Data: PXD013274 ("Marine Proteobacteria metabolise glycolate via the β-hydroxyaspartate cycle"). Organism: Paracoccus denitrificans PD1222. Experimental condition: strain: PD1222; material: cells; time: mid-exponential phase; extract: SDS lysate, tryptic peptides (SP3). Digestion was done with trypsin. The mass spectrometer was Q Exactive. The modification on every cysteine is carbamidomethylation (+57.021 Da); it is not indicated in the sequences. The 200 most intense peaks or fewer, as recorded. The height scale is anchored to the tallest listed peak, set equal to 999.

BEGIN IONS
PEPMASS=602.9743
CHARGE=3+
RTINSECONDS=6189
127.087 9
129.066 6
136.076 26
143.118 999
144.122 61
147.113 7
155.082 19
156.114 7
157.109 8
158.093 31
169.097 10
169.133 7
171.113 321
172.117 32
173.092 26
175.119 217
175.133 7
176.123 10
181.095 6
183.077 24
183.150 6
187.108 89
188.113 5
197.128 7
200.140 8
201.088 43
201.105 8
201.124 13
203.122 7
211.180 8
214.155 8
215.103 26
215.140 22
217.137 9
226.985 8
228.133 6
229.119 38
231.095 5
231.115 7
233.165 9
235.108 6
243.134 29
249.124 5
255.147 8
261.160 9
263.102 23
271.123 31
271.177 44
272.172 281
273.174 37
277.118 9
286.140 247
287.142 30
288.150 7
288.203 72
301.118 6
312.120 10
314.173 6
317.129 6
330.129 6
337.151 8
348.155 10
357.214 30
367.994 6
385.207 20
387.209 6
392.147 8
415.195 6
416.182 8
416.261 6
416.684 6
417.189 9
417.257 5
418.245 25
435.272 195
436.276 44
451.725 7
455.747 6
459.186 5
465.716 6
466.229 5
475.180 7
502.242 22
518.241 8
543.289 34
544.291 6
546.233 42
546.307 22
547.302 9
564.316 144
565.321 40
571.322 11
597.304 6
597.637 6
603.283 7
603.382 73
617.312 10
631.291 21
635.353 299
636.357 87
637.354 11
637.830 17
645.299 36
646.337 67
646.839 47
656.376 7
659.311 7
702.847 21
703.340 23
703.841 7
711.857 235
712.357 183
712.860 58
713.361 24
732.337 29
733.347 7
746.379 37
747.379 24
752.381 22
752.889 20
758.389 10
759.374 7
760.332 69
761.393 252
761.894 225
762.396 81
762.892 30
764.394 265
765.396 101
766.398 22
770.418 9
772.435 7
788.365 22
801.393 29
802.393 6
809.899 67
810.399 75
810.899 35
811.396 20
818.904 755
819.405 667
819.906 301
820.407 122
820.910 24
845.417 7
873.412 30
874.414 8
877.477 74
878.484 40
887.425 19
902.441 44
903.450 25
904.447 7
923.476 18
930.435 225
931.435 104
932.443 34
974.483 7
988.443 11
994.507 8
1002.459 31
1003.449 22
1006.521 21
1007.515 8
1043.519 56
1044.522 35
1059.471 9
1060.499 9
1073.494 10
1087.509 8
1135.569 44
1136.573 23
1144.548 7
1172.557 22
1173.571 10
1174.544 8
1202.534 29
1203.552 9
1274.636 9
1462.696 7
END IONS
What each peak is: 175.119: y1 +R, 288.203: y2 +L, 435.272: y3 +F, 564.316: y4 +E, 635.353: y5 +A, 764.394: y6 +E, 877.477: y7 +I, 1006.521: y8 +E, 1135.569: y9 +E, 646.337: y10(2+) +R, 711.857: y11(2+) +M, 761.393: y12(2+) +V, 818.904: y13(2+) +D, 171.113: b2 +GL, 286.140: b3 +D, 385.207: b4 +V, 801.393: b7 +MRE, 930.435: b8 +E, 1043.519: b9 +I, 1172.557: b10 +E, 157.109: y1-18, 158.093: y1-17, 271.177: y2-17, 418.245: y3-17, 546.307: y4-18, 746.379: y6-18, 1274.636: y10-17, 702.847: y11-18(2+), 703.340: y11-17(2+), 752.381: y12-18(2+), 809.899: y13-18(2+), 810.399: y13-17(2+), 143.118: a2, 357.214: a4, 902.441: a8, 597.304: prec-17(3+), 173.092: internal EA-28, 183.077: internal EA-18, 187.108: internal DV-28, 201.088: internal EA, 201.124: internal LD-28, 203.122: internal VM-28, 215.103: internal DV, 215.140: internal EI-28, 229.119: internal LD, 231.115: internal VM, 233.165: internal FL-28, 243.134: internal EI, 249.124: internal EF-28, 261.160: internal FL, 277.118: internal EF, 288.150: internal MR, 312.120: internal EAE-18, 314.173: internal IEA, 330.129: internal EAE, 348.155: internal AEF, 415.195: internal REE, 417.189: internal MRE, 502.242: internal DVMR, 546.233: internal MREE, 144.122: a2+i, 172.117: b2+i, 176.123: y1+i, 188.113: internal DV-28+i, 287.142: b3+i, 436.276: y3+i, 565.321: y4+i, 597.637: prec-17(3+)+i, 636.357: y5+i, 637.354: y5+2i, 646.839: y10(2+)+i, 703.841: y11-17(2+)+i, 712.357: y11(2+)+i, 712.860: y11(2+)+2i, 713.361: y11(2+)+3i, 747.379: y6-18+i, 752.889: y12-18(2+)+i, 761.894: y12(2+)+i, 762.396: y12(2+)+2i, 762.892: y12(2+)+3i, 765.396: y6+i, 766.398: y6+2i, 802.393: b7+i, 810.899: y13-17(2+)+i, 811.396: y13-17(2+)+2i, 819.405: y13(2+)+i, 819.906: y13(2+)+2i, 820.407: y13(2+)+3i, 878.484: y7+i, 903.450: a8+i, 904.447: a8+2i, 931.435: b8+i, 932.443: b8+2i, 1044.522: b9+i, 1136.573: y9+i
Match: GLDVMREEIEAEFLR
Conf.: 0.99
Modifications: none; Calculated mass: 1805.8982 Da; Mass error: +1.6 ppm; Share of listed intensity explained: 85%; Cleavages seen: 13 of 14; From protein: Nitrite/sulfite reductase, hemoprotein beta-component, ferrodoxin domain protein (Pden_0655, A1AZS3); Protein's organism: Paracoccus denitrificans; Measured neutral mass: 1805.901 Da
Probably co-isolated: FDETVEIAMNLGVDPR, 3+, precursor 602.63. Ions: 263.102: b2, 272.172: y2, 392.147: b3, 543.289: y5, 656.376: y6, 770.418: y7